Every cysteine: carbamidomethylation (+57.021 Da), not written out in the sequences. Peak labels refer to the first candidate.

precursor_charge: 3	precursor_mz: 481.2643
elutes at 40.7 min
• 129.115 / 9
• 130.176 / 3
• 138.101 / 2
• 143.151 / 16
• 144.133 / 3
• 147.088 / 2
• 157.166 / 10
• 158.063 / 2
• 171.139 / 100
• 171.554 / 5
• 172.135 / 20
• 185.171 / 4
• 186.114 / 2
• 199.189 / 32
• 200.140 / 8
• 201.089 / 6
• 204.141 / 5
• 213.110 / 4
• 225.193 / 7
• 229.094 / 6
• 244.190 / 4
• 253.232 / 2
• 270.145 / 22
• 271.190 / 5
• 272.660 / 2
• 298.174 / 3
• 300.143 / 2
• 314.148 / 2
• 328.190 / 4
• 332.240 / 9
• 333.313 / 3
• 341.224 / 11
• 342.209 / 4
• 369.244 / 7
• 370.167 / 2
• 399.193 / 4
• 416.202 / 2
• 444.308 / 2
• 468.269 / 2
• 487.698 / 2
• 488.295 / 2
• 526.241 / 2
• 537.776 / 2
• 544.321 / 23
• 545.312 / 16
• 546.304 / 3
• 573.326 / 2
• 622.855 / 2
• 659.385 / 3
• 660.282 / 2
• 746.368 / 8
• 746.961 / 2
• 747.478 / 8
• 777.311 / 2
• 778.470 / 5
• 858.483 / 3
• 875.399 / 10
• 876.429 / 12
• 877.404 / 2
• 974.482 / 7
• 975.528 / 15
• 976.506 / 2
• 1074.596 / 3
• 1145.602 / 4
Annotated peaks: 204.14 is y2 | 272.66 is y5^2 | 332.24 is y3 | 369.24 is b4 | 544.32 is y5 | 746.37 is y7 | 875.40 is y8 | 974.48 is y9
Call: VVVAVVESDPDKGK [fairly confident]
Precursor mass error: -7.9 ppm
Matched intensity: 15%
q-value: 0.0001
From protein: Elongation factor 1-gamma (AB1Y20_011907, A0AB34IKR5)
Species: Prymnesium parvum

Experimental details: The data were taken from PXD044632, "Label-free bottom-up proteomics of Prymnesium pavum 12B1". Biological source: Prymnesium parvum. Sample details: strain: 12B1; material: lyophilized cell pellet; extract: tryptic peptides (urea/SDS lysate). Digestion: trypsin. Fragment spectra were generated by HCD and measured on Orbitrap Fusion.